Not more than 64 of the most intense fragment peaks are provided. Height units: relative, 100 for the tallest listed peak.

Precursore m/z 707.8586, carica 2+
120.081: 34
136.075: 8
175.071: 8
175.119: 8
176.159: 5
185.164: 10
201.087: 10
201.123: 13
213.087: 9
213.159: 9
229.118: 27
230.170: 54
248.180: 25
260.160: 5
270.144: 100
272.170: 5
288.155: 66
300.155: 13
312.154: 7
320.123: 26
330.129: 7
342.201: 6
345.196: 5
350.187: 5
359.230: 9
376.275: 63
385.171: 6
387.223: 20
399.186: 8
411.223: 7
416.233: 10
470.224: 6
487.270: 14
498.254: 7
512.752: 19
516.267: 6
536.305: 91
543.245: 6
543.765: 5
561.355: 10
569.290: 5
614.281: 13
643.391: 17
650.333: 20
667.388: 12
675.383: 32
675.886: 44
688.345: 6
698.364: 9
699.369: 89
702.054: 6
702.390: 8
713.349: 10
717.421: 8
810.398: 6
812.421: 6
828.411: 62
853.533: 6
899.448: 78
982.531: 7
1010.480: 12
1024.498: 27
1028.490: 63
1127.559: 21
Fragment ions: y(1) at 376.275 | y(2) at 536.305 | y(3) at 699.369 | y(4) at 828.411 | y(5) at 899.448 | y(6) at 1028.490 | y(7) at 1127.559 | b(2) at 175.071 | b(3) at 288.155 | b(4) at 387.223 | b(5) at 516.267 | y(4)-18 at 810.398 | y(6)-18 at 1010.480 | b(3)-18 at 270.144 | b(5)-18 at 498.254 | b(6)-18 at 569.290 | a(3) at 260.160 | a(4) at 359.230 | int IV-28 at 185.164 | int EA at 201.087 | int SI at 201.123 | int IV at 213.159 | int VE at 229.118 | int VEA at 300.155 | int EAE at 330.129 | int IVE at 342.201 | imm Y at 136.075 | tag ion at 230.170
Best candidate: SSIVEAEYC(+57.02)K(+229.16), near certain, 99%
Modified residues: carbamidomethylation on C9 and a TMT 6/10/11-plex tag on K10; Calculated monoisotopic mass: 1413.7013 Da; Explained intensity: 66%; Bonds covered: 8 of 9; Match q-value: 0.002; Observed mass: 1413.703 Da

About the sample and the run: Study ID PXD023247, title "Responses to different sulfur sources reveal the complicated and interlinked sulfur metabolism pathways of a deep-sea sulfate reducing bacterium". Sample organism: Oceanidesulfovibrio marinus. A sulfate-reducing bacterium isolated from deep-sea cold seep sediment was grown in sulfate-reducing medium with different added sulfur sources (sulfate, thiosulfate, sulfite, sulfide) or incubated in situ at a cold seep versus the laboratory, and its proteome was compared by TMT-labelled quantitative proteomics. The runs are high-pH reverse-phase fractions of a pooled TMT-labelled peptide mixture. Sample details: run type: fraction series; strain: CS1; material: cells. Protein cleavage by trypsin. Precursors were fragmented using HCD; instrument: Q Exactive Plus.